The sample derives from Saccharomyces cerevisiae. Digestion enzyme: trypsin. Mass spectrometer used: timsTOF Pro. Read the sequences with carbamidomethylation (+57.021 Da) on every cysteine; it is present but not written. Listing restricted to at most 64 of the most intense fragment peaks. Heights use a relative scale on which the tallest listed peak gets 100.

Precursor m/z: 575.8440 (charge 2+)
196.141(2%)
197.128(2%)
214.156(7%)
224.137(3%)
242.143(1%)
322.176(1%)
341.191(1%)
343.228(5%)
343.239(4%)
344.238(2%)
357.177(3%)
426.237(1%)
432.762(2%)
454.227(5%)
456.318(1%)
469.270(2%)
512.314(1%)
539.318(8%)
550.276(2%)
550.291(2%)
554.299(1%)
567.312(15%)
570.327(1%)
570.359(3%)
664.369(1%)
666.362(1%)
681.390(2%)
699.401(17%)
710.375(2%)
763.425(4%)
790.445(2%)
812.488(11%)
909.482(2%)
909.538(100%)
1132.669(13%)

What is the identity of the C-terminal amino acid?
Lysine (K).

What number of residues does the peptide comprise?
Peptide length = 10 residues.

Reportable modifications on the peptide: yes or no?
No, there is none to report.

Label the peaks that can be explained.
- int PV, 197.128
- a2, 214.156
- b2-H2O, 224.137
- b3-NH3, 322.176
- int IEN, 357.177
- int PIEN, 454.227
- y4, 456.318
- int PIENL, 567.312
- y5, 570.359
- int PIENLP, 664.369
- y6-H2O, 681.390
- y6, 699.401
- b7-H2O, 790.445
- y7, 812.488
- y8, 909.538

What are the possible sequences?
- QIPIENLPVK [99%]

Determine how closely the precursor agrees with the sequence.
Compared with the calculated m/z (575.8452), the error amounts to -2.0 ppm.

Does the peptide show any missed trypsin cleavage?
Zero missed sites.

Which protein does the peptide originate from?
CRAL-TRIO domain-containing protein YKL091C (YKL091C, P33324), residues 256 to 265.